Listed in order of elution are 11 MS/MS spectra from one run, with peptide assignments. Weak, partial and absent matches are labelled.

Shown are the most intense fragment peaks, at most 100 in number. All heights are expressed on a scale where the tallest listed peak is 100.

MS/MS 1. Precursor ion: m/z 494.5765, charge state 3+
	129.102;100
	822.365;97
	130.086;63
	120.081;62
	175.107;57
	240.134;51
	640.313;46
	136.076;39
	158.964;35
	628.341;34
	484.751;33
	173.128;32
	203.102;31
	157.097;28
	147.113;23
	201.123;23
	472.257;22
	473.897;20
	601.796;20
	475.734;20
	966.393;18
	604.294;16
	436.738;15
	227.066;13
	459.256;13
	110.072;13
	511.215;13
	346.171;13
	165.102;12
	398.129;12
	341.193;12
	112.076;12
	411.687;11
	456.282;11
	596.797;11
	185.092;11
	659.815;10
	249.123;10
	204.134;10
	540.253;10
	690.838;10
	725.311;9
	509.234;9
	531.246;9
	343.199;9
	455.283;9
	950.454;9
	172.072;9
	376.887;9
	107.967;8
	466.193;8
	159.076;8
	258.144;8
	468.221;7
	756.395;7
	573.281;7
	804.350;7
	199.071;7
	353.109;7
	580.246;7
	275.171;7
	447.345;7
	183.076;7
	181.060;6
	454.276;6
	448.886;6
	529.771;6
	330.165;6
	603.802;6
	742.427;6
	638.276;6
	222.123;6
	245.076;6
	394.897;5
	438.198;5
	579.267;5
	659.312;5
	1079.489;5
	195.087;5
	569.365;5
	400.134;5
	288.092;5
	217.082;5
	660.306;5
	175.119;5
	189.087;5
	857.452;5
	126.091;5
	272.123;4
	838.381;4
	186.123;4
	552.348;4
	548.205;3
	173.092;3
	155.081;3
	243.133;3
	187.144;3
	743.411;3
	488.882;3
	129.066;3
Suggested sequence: TTSLEKPSEAM(+31.99)AGK
Match probability: 90%
Molecular formula: C60H104N16O25S
Ions assigned:
ion	m/z
y1-H2O	129.102
y1-NH3	130.086
y1	147.113
a2	175.107
b2-H2O	185.092
y2-H2O	186.123
b2	203.102
y2	204.134
y3-NH3	258.144
b3-H2O	272.123
y3	275.171
SLE internal	330.165
y8^2	411.687
y4	438.198
y9^2	475.734
y5	509.234
y10-H2O^2	531.246
y10^2	540.253
PSEAM(+31.99) internal	548.205
y11^2	596.797
y6	638.276
y12^2	640.313
y13^2	690.838
y7	725.311
y8-H2O	804.350
y8	822.365
y9	950.454

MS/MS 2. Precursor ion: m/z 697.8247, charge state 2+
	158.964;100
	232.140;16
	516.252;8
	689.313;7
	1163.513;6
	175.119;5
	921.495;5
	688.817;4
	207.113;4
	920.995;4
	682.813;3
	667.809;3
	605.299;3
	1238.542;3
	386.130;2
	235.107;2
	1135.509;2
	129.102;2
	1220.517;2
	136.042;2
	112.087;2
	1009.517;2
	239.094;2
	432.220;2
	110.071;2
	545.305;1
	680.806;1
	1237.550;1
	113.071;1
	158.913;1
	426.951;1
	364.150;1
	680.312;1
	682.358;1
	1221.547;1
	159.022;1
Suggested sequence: SFEAQQHLAEGR, carrying a sodium ion in place of a proton (+21.982 Da) at an undetermined site
Match probability: 90%
Ions assigned:
ion	m/z
H immonium	110.071
R-NH3 immonium	112.087
y1	175.119
a2	207.113
y2	232.140
b2	235.107
b3	386.130
y4	432.220
y5	545.305
y6	682.358
parent-H2O^2	688.817
parent-NH3^2	689.313
y9	1009.517
a10	1135.509
b10	1163.513
b11	1220.517

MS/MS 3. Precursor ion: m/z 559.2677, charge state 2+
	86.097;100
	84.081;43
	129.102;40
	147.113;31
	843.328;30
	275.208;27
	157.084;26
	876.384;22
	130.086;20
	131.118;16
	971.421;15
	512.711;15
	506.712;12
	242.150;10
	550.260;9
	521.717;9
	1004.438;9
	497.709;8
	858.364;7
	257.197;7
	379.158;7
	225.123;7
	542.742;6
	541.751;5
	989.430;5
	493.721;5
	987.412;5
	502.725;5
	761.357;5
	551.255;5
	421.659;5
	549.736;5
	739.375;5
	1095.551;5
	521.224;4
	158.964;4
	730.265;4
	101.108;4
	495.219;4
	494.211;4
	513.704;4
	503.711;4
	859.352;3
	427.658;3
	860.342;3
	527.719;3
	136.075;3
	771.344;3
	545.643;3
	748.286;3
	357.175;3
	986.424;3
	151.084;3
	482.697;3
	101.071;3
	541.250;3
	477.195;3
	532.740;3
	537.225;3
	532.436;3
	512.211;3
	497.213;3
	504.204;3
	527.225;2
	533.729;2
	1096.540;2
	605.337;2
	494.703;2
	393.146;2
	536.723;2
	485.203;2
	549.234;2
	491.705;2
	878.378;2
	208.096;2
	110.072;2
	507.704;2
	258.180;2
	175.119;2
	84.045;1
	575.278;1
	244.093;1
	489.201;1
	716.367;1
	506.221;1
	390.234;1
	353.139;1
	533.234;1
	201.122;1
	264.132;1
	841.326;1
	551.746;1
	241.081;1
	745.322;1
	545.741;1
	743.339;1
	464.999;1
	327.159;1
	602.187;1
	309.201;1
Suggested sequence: IQDWYDKK + a sodium ion in place of a proton (+21.982 Da) (site open)
Match probability: 90%
Ions assigned:
ion	m/z
Q-NH3 immonium	84.045
K-NH3 immonium	84.081
L/I immonium	86.097
Q immonium	101.071
K immonium	101.108
y1-H2O	129.102
y1-NH3	130.086
Y immonium	136.075
y1	147.113
b2-NH3	225.123
b2	242.150
QD internal	244.093
y2-H2O	257.197
y2-NH3	258.180
y2	275.208
b3	357.175
y7-H2O^2	493.721
y7-NH3^2	494.211
y7^2	502.725
parent-H2O^2	550.260
y4	575.278
DWYD(+21.98) internal	602.187
y5	761.357
b6	843.328
y6-NH3	859.352
y6	876.384
b7	971.421
y7-H2O	986.424
y7-NH3	987.412
y7	1004.438

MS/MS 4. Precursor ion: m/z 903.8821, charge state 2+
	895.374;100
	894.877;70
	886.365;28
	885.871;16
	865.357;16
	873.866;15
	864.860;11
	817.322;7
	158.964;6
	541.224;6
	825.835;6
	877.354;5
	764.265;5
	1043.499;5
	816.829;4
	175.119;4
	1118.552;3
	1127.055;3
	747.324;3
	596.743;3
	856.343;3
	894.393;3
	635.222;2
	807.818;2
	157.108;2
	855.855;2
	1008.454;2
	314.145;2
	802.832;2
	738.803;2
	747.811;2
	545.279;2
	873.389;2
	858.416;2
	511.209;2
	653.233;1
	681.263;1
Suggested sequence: QGQPWEGQGQQGQQGR with a calcium ion in place of two protons (+37.947 Da); the site is not settled
Match probability: 40%
Ions assigned:
ion	m/z
y1-H2O	157.108
y1	175.119
b3	314.145
y5	545.279
y11-H2O^2	596.743
y13-NH3^2	738.803
y13^2	747.324
b6	764.265
y14-NH3^2	802.832
y8	858.416
parent-H2O^2	894.877
parent-NH3^2	895.374
y10	1043.499

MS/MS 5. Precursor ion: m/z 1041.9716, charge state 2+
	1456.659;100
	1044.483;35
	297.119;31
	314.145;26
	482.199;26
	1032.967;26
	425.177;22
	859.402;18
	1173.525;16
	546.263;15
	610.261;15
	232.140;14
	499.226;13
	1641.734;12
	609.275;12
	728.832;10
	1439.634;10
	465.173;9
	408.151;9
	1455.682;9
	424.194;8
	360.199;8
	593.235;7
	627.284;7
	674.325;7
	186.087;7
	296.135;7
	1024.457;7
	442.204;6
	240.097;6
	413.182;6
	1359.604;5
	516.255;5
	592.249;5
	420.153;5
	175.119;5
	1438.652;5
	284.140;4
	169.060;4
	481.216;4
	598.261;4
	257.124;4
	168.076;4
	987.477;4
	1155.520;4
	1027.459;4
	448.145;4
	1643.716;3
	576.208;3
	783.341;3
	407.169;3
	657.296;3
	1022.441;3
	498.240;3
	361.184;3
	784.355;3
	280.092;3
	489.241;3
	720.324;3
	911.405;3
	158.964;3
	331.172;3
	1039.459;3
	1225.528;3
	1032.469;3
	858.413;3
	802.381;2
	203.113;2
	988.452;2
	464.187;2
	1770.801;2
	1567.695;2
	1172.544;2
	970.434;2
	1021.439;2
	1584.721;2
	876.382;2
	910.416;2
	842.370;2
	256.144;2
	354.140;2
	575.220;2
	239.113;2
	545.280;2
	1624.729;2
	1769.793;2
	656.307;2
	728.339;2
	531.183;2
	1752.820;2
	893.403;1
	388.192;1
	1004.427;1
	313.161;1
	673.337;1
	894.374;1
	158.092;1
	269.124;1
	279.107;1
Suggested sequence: QGQQGQPWEGQGQQGQ(+0.98)QGR
Match probability: 50%
Alternatives: QGQQGQPWEGQGQQGQQ(+0.98)GR, 45%
Ions assigned for the leading candidate:
ion	m/z
a2	158.092
b2-H2O	168.076
b2-NH3	169.060
y1	175.119
b2	186.087
y2	232.140
PW-CO internal	256.144
QQ internal	257.124
PW internal	284.140
b3-H2O	296.135
b3-NH3	297.119
b3	314.145
y3	360.199
PWE internal	413.182
b4-H2O	424.194
b4-NH3	425.177
b4	442.204
b5-H2O	481.216
b5-NH3	482.199
y4	489.241
b5	499.226
y5	546.263
PWEGQ internal	598.261
b6-H2O	609.275
b6-NH3	610.261
b6	627.284
y6-NH3	657.296
y6	674.325
y13-NH3^2	720.324
y13^2	728.832
y14-NH3^2	784.355
y7	802.381
y8-NH3	842.370
y8	859.402
b8	910.416
y9-NH3	970.434
b9-H2O	1021.439
b9-NH3	1022.441
y10-NH3	1027.459
parent-H2O^2	1032.967
b9	1039.459
y10	1044.483
y11-H2O	1155.520
y11	1173.525
y12	1359.604
y13-H2O	1438.652
y13-NH3	1439.634
y13	1456.659
y14-NH3	1567.695
y14	1584.721
y15	1641.734
y16	1769.793
y16 13C	1770.801

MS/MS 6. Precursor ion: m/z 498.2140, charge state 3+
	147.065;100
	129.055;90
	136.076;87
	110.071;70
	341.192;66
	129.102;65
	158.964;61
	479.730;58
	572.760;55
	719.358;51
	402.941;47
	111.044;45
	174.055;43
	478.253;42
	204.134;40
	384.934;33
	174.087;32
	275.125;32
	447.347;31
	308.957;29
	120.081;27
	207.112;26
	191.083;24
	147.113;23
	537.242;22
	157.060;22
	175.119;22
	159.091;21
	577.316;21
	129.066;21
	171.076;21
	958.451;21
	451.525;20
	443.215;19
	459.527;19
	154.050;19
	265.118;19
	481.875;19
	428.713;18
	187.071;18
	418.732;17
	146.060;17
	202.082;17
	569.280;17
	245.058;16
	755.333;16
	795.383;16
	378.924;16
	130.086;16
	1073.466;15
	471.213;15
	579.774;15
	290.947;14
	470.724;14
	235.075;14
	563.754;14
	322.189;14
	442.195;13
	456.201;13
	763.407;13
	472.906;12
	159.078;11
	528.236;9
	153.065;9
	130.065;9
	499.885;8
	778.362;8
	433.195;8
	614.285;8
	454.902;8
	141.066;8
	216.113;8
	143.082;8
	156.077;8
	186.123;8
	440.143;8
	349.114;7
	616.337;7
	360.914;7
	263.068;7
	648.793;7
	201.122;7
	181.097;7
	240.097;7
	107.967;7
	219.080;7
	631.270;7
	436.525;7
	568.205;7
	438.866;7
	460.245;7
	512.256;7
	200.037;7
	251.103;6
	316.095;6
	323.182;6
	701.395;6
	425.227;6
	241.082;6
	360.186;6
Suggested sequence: NSM(+15.99)ADYW(+31.99)VHHGK
Match probability: 90%
Molecular formula: C64H89N19O21S
Ions assigned:
ion	m/z
H immonium	110.071
y1-H2O	129.102
y1-NH3	130.086
Y immonium	136.076
y1	147.113
W immonium	159.091
a2	174.087
y2-H2O	186.123
b2	202.082
y2	204.134
y3-H2O	323.182
y3	341.192
b3	349.114
y7-NH3^2	471.213
y4	478.253
y7^2	479.730
y8-H2O^2	528.236
y8^2	537.242
y9-H2O^2	563.754
b9-NH3^2	568.205
y9^2	572.760
y5	577.316
y6-NH3	778.362
y6	795.383
y7	958.451
y8	1073.466

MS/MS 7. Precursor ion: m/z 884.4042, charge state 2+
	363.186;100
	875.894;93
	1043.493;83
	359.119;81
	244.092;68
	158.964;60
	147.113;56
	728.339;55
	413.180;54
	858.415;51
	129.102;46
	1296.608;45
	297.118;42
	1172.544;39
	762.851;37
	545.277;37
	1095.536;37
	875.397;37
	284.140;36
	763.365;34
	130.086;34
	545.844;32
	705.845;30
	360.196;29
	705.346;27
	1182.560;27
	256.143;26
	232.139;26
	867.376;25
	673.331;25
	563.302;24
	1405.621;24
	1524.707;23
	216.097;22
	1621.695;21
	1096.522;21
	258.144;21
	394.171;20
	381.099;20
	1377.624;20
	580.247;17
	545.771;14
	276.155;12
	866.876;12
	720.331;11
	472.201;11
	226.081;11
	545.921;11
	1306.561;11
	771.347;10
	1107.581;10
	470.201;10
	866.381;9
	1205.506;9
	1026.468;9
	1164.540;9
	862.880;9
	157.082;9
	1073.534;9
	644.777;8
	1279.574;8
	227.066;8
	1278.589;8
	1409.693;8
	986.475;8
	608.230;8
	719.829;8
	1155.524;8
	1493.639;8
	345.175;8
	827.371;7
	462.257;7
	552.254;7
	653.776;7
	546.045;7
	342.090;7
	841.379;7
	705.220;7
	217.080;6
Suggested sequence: NEDINSPNLGETVSEK, carrying a sodium ion in place of a proton (+21.982 Da) at an undetermined site
Match probability: 90%
Ions assigned:
ion	m/z
y1-H2O	129.102
y1-NH3	130.086
y1	147.113
a2	216.097
SE internal	217.080
b2-H2O	226.081
b2-NH3	227.066
b2	244.092
y2-H2O	258.144
y2	276.155
b3-NH3	342.090
y3-H2O	345.175
b3	359.119
y3	363.186
NSPN internal	413.180
y4	462.257
b4	472.201
y5	563.302
y13^2	705.346
y13^2 13C	705.845
y14^2	762.851
y7	771.347
y15^2	827.371
parent-H2O^2	875.397
parent-NH3^2	875.894
y10	1095.536
y11-H2O	1164.540
y11	1182.560
b11	1205.506
y12-H2O	1278.589
y12-NH3	1279.574
y12	1296.608
b12	1306.561
a13	1377.624
b13	1405.621
y13	1409.693
y14	1524.707
b15	1621.695

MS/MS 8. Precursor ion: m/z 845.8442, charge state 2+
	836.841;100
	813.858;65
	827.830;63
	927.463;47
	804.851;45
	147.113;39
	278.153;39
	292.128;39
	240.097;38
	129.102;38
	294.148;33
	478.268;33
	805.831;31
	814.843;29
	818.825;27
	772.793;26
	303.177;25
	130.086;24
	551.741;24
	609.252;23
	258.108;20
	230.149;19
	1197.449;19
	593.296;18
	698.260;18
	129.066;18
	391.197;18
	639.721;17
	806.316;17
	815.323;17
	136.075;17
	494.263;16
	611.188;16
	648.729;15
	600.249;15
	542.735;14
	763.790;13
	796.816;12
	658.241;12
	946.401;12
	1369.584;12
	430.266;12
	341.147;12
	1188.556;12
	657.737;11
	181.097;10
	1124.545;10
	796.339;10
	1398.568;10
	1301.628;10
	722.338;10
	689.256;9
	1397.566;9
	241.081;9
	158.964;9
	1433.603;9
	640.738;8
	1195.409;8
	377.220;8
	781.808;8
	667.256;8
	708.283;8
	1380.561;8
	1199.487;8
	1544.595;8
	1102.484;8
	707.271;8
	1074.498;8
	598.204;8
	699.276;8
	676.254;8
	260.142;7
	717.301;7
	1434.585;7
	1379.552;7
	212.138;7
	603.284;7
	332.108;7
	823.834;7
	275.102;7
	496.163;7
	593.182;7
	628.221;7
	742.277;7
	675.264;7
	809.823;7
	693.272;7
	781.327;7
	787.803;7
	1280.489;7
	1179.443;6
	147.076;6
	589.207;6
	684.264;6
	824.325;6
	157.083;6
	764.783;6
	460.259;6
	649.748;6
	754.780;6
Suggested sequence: EQTDDGVSVEDTVMK plus a calcium ion in place of two protons (+37.947 Da), site not determined
Match probability: 90%
Ions assigned:
ion	m/z
y1-H2O	129.102
y1-NH3	130.086
y1	147.113
b2-H2O	240.097
b2-NH3	241.081
b2	258.108
y2-H2O	260.142
y2	278.153
TDD internal	332.108
b3-H2O	341.147
y3	377.220
y4-H2O	460.259
y4	478.268
y10-H2O^2	542.735
y10^2	551.741
b5	589.207
y5	593.296
y11-H2O^2	600.249
y11^2	609.252
b6-H2O	628.221
y13-H2O^2	708.283
y13^2	717.301
y6-H2O	742.277
y14^2	781.327
parent-H2O^2	836.841
y8	946.401
y10	1102.484
b11-H2O	1195.409
y11-H2O	1199.487
y13	1433.603
b14	1544.595

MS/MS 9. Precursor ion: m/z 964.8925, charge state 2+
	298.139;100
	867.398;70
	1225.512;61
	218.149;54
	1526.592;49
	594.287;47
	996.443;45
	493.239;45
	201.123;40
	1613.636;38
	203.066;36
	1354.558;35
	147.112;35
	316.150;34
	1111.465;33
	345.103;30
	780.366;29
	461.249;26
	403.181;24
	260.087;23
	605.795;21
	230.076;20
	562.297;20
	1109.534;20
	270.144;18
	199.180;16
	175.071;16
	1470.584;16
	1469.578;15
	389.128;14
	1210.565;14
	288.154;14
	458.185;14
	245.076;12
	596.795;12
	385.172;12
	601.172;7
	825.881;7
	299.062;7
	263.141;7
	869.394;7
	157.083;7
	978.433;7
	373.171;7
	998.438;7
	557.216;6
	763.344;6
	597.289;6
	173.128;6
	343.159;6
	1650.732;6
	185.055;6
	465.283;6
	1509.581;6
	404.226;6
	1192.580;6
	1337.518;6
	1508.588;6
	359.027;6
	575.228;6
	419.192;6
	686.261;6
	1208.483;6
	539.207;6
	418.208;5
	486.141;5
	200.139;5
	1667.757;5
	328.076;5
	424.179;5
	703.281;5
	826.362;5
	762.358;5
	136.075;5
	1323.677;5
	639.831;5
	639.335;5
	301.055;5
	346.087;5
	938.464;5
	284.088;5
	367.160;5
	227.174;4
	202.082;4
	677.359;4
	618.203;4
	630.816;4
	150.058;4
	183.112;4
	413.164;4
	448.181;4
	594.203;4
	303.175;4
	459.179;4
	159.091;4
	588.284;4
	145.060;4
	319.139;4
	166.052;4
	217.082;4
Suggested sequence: DSLSGDENDESWTGW(+31.99)AK
Match probability: 70%
Alternatives: DSLSGDENDESW(+31.99)TGWAK, 15%
Ions assigned for the leading candidate:
ion	m/z
SG internal	145.060
y1	147.112
W immonium	159.091
a2	175.071
b2-H2O	185.055
y2-H2O	200.139
y2-NH3	201.123
ND-CO internal	202.082
b2	203.066
ES internal	217.082
y2	218.149
ND internal	230.076
DE internal	245.076
SGD internal	260.087
a3	288.154
b3-H2O	298.139
b3	316.150
LSGD internal	373.171
b4-H2O	385.172
SGDE internal	389.128
b4	403.181
y3-H2O	418.208
y3-NH3	419.192
TGW(+31.99)A internal	448.181
y4	493.239
b6-H2O	557.216
b6	575.228
y5	594.287
b7-H2O	686.261
y6-H2O	762.358
y6-NH3	763.344
y6	780.366
y7	867.398
y8-H2O	978.433
y8	996.443
y9	1111.465
y10-NH3	1208.483
y10	1225.512
y11-NH3	1337.518
y11	1354.558
y12	1469.578
y12 13C	1470.584
y13-H2O	1508.588
y13-NH3	1509.581
y13	1526.592
y14	1613.636

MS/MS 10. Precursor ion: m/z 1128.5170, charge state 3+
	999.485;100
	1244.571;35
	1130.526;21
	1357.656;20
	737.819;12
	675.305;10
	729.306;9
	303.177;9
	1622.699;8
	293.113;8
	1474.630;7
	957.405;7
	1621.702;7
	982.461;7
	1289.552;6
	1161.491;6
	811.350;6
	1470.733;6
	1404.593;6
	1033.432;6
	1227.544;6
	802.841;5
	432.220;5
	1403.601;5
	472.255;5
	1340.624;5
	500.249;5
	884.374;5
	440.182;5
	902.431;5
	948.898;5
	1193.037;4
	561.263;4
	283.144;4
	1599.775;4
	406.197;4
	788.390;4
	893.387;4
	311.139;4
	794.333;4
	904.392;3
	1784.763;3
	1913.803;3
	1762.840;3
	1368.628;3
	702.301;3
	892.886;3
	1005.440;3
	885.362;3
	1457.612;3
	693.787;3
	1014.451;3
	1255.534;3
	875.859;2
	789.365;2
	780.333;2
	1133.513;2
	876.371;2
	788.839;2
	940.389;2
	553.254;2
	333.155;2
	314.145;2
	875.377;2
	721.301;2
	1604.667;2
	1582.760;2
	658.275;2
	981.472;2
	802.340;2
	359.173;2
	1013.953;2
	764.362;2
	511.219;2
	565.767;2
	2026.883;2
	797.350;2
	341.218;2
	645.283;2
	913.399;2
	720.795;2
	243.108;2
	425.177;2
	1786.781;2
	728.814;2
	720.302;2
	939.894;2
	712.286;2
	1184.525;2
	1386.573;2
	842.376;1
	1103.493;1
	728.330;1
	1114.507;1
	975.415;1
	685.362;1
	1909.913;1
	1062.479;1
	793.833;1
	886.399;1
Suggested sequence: unknown

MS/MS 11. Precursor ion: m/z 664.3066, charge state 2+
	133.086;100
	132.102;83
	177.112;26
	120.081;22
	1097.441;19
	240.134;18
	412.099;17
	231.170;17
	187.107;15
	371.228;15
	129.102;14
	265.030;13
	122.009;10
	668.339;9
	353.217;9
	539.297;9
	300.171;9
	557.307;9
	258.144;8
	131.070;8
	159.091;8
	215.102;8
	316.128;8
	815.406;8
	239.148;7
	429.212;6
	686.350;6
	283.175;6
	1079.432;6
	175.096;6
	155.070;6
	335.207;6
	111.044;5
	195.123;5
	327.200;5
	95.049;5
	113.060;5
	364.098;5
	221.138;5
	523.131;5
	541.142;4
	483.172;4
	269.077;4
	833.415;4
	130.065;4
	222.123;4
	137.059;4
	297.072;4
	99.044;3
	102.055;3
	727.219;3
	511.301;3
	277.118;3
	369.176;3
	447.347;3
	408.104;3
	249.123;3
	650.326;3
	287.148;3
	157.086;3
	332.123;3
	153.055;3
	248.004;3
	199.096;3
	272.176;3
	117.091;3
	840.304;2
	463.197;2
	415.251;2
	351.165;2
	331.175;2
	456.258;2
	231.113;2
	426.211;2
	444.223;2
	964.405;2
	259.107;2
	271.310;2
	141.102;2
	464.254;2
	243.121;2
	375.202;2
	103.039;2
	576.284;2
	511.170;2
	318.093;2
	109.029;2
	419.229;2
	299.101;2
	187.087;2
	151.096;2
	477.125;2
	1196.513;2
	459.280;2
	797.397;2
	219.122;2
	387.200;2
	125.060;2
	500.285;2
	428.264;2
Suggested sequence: EKLWEFC[+45.9877]DVL
Match probability: 90%
Ions assigned:
ion	m/z
a1	102.055
F immonium	120.081
y1	132.102
W immonium	159.091
y2	231.170
b2-H2O	240.134
b2	258.144
b3-H2O	353.217
C[+45.9877]DV internal	364.098
b3	371.228
FC[+45.9877]D internal	412.099
KLW internal	428.264
LWE internal	429.212
WEF internal	463.197
FC[+45.9877]DV internal	511.170
b4-H2O	539.297
EFC[+45.9877]D internal	541.142
b4	557.307
LWEF internal	576.284
b5-H2O	668.339
b5	686.350
b6-H2O	815.406
b6	833.415
b7-H2O	964.405
b8-H2O	1079.432
b8	1097.441
b9	1196.513

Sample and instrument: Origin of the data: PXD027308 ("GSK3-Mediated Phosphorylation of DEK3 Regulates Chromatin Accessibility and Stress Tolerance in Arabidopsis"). Sample organism: Arabidopsis thaliana. Conditions of this sample: material: seedling nuclei; time: 10 days old; genotype: DEK3 T313D-GFP (phospho-mimic); treatment: GFP immunoprecipitation; extract: anti-GFP pull-down of cross-linked nuclear extract. Proteins were subjected to digestion with trypsin. Acquisition: HCD on Q Exactive.